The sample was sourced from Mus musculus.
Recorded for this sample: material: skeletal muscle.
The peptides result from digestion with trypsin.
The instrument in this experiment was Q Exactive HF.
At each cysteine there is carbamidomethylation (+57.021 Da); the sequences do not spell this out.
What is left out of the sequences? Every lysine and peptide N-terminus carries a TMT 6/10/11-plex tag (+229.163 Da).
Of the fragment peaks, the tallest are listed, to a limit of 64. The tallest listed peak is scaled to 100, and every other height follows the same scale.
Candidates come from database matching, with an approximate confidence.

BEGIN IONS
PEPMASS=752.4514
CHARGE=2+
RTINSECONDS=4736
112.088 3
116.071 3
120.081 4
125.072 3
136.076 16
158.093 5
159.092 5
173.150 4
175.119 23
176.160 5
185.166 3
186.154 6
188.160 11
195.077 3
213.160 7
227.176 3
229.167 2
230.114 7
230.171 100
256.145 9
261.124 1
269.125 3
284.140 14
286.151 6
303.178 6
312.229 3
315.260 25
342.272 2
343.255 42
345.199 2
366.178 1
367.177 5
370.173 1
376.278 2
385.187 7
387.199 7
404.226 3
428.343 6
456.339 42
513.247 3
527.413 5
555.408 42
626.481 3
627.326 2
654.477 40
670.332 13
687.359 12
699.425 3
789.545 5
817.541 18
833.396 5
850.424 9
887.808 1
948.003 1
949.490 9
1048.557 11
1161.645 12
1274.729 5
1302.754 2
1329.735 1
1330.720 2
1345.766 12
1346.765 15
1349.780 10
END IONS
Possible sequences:
- LLVVYPWTQR (confidence 99%)
Modifications: only the fixed ones; Chemical formula: C70[13C]4H115N16[15N]O16; Calculated mass: 1502.8812 Da; Share of listed intensity explained: 83%; Bond coverage: 8 of 9; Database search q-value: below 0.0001; Order taken from the database: P6-W7
Annotation: 112.088 (imm R-NH3); 136.076 (imm Y); 158.093 (y1-NH3); 159.092 (imm W); 175.119 (y1); 185.166 (LV-CO internal); 213.160 (LV internal); 230.114 (TQ internal); 230.171 (intact tag); 256.145 (PW-CO internal); 261.124 (YP internal); 284.140 (PW internal); 286.151 (y2-NH3); 303.178 (y2); 312.229 (LVV internal); 315.260 (a1); 343.255 (b1); 367.177 (PWT-H2O internal); 385.187 (PWT internal); 387.199 (y3-NH3); 404.226 (y3); 428.343 (a2); 456.339 (b2); 513.247 (PWTQ internal); 527.413 (a3); 555.408 (b3); 626.481 (a4); 654.477 (b4); 670.332 (y5-NH3); 687.359 (y5); 789.545 (a5); 817.541 (b5); 833.396 (y6-NH3); 850.424 (y6); 949.490 (y7); 1048.557 (y8); 1161.645 (y9)